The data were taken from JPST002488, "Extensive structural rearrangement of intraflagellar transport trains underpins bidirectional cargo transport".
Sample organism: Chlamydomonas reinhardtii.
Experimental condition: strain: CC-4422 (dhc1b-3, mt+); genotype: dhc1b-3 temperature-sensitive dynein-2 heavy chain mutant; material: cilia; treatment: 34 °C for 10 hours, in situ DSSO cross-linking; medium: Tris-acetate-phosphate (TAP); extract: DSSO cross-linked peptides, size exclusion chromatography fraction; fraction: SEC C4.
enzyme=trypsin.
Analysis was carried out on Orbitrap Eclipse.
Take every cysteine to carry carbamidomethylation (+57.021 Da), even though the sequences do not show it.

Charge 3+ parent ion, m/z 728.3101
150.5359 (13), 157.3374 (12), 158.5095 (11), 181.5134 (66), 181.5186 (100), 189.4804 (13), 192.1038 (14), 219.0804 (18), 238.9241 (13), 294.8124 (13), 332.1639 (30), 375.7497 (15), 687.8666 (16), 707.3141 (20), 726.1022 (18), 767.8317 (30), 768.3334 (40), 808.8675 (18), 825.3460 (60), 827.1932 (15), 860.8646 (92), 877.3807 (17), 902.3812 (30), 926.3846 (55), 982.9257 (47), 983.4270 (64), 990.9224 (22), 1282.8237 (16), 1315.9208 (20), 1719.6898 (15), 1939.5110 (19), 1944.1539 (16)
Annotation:
- y11+, 877.38
- y19++, 767.83
- y20++, 825.35
- y21++, 860.86
- y22++, 926.38
- y23++, 982.93
- b2+, 219.08
- b3+, 332.16
- y19++ iso1, 768.33
- y23++ iso1, 983.43
Proposed sequence: AM(+15.99)LMADTGDRGGGGSGGGGGSGADR (high, 90%)
Calculated monoisotopic mass: 2181.9127 Da
Share of listed intensity explained: 48%
Protein's organism: Chlamydomonas reinhardtii
Order not shown by the fragments: A1-M2, T7-G14, S15-R25